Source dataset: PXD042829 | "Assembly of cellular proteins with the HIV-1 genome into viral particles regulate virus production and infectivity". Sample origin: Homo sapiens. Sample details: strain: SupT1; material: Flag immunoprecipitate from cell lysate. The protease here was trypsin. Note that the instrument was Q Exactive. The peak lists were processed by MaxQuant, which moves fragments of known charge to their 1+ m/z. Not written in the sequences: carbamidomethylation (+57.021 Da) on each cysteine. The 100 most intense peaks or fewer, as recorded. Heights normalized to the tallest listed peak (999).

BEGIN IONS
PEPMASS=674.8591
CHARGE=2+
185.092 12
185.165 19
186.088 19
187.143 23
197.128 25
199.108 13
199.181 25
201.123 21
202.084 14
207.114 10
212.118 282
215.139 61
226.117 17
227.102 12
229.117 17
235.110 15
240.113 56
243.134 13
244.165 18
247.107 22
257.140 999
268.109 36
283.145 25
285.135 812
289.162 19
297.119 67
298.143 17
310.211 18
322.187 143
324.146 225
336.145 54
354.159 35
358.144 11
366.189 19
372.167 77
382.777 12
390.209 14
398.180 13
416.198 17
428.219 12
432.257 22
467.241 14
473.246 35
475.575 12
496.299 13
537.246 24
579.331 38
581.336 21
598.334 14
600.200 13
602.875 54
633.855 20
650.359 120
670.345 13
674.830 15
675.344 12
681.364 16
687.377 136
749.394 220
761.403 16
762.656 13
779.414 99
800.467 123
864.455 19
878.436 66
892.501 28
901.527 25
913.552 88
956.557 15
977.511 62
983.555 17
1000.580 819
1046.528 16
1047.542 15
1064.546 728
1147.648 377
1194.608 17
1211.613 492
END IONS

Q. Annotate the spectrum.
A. 289.162 [y(2) +NR], 390.209 [y(3) +T], 537.246 [y(4) +M[Oxidation]], 864.455 [y(7) +LTI], 285.135 [b(2) +HF], 372.167 [b(3) +S], 598.334 [b(5) +LL], 473.246 [y(4)-CH4SO], 687.377 [y(6)-CH4SO], 800.467 [y(7)-CH4SO], 913.552 [y(8)-CH4SO], 1000.580 [y(9)-CH4SO], 1147.648 [y(10)-CH4SO], 354.159 [b(3)-H2O], 467.241 [b(4)-H2O], 257.140 [a(2)]

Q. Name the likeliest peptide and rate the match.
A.
1) HFSLLTIM[Oxidation]TNR, secure

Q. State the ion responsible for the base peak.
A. m/z 257.140 represents a(2), namely the first 2 residues (HF), charge 1+, minus CO.